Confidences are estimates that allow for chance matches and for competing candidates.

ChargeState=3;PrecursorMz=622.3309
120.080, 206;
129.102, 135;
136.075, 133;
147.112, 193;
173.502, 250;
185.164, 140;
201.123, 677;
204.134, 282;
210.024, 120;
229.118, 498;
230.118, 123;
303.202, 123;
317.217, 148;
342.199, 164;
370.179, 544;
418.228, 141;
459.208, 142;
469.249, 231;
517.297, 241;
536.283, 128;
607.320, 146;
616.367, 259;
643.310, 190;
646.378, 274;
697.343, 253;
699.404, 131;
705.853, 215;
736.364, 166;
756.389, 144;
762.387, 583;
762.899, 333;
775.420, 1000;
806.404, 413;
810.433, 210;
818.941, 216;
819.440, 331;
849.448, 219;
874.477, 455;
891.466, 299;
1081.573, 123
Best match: unidentified
Measured neutral mass: 1863.971 Da

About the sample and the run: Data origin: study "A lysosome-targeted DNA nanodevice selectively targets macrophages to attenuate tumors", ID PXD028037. Source species: Mus musculus. The digestion used trypsin. MS/MS on Orbitrap Fusion Lumos, fragmentation by HCD.